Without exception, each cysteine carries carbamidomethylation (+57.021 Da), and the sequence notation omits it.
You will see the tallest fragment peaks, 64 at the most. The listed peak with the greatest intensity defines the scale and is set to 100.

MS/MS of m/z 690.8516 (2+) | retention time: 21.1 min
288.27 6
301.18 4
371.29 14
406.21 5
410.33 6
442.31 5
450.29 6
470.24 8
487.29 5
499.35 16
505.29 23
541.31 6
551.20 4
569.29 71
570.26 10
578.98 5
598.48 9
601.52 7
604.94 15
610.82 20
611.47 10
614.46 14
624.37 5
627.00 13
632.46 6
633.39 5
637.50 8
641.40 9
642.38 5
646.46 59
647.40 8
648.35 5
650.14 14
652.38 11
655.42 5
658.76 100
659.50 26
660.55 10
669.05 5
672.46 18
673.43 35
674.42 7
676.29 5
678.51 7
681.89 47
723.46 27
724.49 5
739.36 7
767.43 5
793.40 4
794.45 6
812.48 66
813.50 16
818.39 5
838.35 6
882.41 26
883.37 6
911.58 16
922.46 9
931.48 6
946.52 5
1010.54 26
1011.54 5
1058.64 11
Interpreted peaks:
* 371.29 = y4+
* 499.35 = y5+
* 614.46 = y6+
* 812.48 = y8+
* 911.58 = y9+
* 1058.64 = y10+
* 598.48 = y11++
* 627.00 = y12++
* 470.24 = b5+
* 569.29 = b6+
* 767.43 = b8+
* 882.41 = b9+
* 1010.54 = b10+
* 610.82 = b12++
* 646.46 = b13++
* 794.45 = y8-H2O+
* 551.20 = b6-H2O+
* 442.31 = a5+
* 541.31 = a6+
* 739.36 = a8+
* 681.89 = precursor-H2O++
* 570.26 = b6+ isotope
* 813.50 = y8+ isotope
* 883.37 = b9+ isotope
* 1011.54 = b10+ isotope
Rank 1: GAGHM(ox)VPTDKPLAA (99%)
Chemical formula: C59H97N17O19S
Precursor error: +1.4 ppm
Bonds covered: 10 of 13
Source protein: Lysosomal protective protein (CTSA, P10619)
Location: 454-467
Protein's organism: Homo sapiens
Neutral mass: 1379.689 Da
Termini: one end was not made by the enzyme
Residues whose order the peaks leave open: G1-A2, P7-T8, P11-L12

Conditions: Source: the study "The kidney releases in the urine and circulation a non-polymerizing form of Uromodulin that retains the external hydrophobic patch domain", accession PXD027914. Origin (species): Homo sapiens. Sample conditions: method: Orbitrap Fusion Lumos, trypsin digest, CID. The proteins were cleaved with trypsin. Method used for fragmentation: CID. Fragment tolerance: 0.5 m/z.